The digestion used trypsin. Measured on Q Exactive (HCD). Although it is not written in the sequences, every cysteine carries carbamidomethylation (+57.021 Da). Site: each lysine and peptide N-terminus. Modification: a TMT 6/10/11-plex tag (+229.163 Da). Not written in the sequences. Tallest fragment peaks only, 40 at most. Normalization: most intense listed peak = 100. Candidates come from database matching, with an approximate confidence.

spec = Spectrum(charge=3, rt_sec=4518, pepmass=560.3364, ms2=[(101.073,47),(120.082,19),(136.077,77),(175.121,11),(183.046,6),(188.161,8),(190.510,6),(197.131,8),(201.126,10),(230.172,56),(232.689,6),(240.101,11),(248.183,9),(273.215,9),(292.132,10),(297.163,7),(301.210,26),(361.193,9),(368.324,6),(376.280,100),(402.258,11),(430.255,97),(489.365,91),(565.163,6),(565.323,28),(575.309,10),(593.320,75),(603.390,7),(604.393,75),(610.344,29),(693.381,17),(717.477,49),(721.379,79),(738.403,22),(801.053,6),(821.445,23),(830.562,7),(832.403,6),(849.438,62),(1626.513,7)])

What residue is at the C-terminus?
Lysine [K].

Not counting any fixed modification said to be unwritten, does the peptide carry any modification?
No reportable modification.

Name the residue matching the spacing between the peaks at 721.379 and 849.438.
A residue mass of 128.059, that of glutamine (Q), matches the observed gap of 128.059.

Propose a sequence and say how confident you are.
AEYQQLLDIK, 0.99

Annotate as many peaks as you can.
376.280 (y1) | 430.255 (b2) | 489.365 (y2) | 721.379 (b4) | 136.077 (Y immonium) | 604.393 (y3) | 593.320 (b3) | 849.438 (b5) | 230.172 (intact tag) | 717.477 (y4) | 101.073 (Q immonium) | 565.323 (a3) | 301.210 (b1) | 821.445 (a5) | 693.381 (a4) | 402.258 (a2) | 575.309 (b3-H2O) | 292.132 (int. YQ) | 273.215 (a1) | 830.562 (y5)

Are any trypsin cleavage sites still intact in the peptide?
Count: 0.

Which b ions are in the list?
b1, b2, b3, b4 and b5.

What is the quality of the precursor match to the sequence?
Referenced to the computed m/z of 560.3308, the error is +9.9 ppm.